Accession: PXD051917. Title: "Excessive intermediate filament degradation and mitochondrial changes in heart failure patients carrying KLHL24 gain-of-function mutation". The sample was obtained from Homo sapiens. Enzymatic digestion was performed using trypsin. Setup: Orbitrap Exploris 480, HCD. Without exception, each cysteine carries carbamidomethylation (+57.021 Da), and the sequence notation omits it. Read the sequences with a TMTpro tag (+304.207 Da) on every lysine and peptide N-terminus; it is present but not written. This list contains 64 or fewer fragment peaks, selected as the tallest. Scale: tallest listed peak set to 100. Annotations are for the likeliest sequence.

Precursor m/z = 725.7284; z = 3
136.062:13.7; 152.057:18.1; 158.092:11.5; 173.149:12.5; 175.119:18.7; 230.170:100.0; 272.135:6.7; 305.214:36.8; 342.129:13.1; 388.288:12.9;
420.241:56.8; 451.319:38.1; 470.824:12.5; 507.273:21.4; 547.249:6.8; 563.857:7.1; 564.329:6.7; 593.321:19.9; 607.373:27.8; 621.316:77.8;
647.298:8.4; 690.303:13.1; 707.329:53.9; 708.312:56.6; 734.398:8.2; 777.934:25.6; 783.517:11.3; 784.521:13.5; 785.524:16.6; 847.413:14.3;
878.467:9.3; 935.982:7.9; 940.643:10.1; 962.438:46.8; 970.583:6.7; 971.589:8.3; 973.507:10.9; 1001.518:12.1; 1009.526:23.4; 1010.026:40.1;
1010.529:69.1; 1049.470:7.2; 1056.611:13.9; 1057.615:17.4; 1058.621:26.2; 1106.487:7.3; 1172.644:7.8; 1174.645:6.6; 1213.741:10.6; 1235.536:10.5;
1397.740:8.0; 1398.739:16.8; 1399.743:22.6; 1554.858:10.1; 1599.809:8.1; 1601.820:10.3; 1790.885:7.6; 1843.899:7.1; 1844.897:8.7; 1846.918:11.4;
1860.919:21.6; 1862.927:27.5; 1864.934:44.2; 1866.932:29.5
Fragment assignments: 451.319: y1 +K; 940.643: y3 +GK; 470.824: y3++; 563.857: y5++ +GE; 1213.741: y6 +S; 607.373: y6++; 1554.858: y9 +PED; 777.934: y9++; 878.467: y11++ +SN; 420.241: b1 +D; 507.273: b2 +S; 621.316: b3 +N; 847.413: b5 +PE; 962.438: b6 +D; 1049.470: b7 +S; 1106.487: b8 +G; 1235.536: b9 +E; 593.321: a3; 342.129: internal PED; 305.214: tag ion
Call: DSNPEDSGEGKK (99%)
Chemical formula: C73[13C]21H154N18[15N]6O33
Bond coverage: 9 of 11
Measured neutral mass: 2174.163 Da
Residues the ladder does not order: P4-E5, G10-K11